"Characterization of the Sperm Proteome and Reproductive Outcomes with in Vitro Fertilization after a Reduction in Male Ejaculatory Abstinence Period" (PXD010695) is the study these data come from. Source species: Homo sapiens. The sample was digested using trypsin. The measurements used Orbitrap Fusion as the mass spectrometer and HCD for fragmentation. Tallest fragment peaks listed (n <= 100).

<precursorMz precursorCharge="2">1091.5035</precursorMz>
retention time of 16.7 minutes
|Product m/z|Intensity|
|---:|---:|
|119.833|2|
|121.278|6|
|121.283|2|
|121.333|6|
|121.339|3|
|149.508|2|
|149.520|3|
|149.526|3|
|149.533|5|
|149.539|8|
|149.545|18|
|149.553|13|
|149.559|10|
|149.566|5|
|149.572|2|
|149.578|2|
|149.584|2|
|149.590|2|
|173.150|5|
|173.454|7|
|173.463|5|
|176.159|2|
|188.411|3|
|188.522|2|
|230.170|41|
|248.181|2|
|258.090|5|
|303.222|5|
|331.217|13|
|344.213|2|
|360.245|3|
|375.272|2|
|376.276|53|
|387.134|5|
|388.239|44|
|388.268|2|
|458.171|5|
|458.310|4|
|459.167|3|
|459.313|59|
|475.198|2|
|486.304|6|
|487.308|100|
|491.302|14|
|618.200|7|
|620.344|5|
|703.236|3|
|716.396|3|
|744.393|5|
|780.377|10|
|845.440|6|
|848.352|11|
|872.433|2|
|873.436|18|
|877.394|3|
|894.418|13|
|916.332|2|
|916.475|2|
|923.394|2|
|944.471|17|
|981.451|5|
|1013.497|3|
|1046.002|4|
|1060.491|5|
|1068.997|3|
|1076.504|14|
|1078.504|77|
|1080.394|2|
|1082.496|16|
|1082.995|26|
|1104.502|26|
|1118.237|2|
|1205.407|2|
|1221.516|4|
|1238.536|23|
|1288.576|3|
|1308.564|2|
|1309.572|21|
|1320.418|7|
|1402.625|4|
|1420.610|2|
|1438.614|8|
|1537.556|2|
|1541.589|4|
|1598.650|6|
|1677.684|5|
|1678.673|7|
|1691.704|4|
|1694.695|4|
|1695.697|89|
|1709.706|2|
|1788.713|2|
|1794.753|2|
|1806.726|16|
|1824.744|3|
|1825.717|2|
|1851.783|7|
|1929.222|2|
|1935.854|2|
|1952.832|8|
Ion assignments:
- y1 +K[TMT6plex], 376.276
- y2 +D, 491.302
- y3 +E, 620.344
- y4 +C[Carbamidomethyl], 780.377
- y5 +N, 894.418
- y6 +S, 981.451
- y7 +P, 1078.504
- y8 +C[Carbamidomethyl], 1238.536
- y9 +A, 1309.572
- y10 +E, 1438.614
- y11 +C[Carbamidomethyl], 1598.650
- y12 +P, 1695.697
- y12²⁺, 848.352
- y13 +V, 1794.753
- y14 +G, 1851.783
- b1 +[TMT6plex]-T, 331.217
- b2 +G, 388.239
- b3 +V, 487.308
- b5 +PC[Carbamidomethyl], 744.393
- b6 +E, 873.436
- b7 +A, 944.471
- b8 +C[Carbamidomethyl], 1104.502
- b10 +PS, 1288.576
- b11 +N, 1402.625
- b13 +C[Carbamidomethyl]E, 1691.704
- b14 +D, 1806.726
- y5-NH3, 877.394
- y7-H2O, 1060.491
- y8-NH3, 1221.516
- y10-H2O, 1420.610
- y12-H2O, 1677.684
- y12-NH3, 1678.673
- b14-H2O, 1788.713
- a1, 303.222
- a2, 360.245
- a3, 459.313
- a5, 716.396
- a6, 845.440
- a7, 916.475
- a8, 1076.504
- precursor-H2O²⁺, 1082.496
- precursor-NH3²⁺, 1082.995
- PC[Carbamidomethyl] internal, 258.090
- PC[Carbamidomethyl]E internal, 387.134
- PC[Carbamidomethyl]EA internal, 458.171
- C[Carbamidomethyl]PSN internal, 459.167
- PC[Carbamidomethyl]EAC[Carbamidomethyl] internal, 618.200
- PSNC[Carbamidomethyl]ED internal, 703.236
- tag ion, 230.170
Putative peptide: [TMT6plex]-TGVPC[Carbamidomethyl]EAC[Carbamidomethyl]PSNC[Carbamidomethyl]EDK[TMT6plex]
Probability: 99%
Not ruled out: none close
Mods: a TMT 6/10/11-plex tag on the N-terminus, carbamidomethylation on C5, carbamidomethylation on C8, carbamidomethylation on C12 and a TMT 6/10/11-plex tag on K15
Elemental formula: C82[13C]8H146N22[15N]2O32S3
Calculated mass: 2180.9906 Da
Explained intensity: 81%
Bonds covered: 14 of 14
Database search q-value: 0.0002
Residues whose order the peaks leave open: none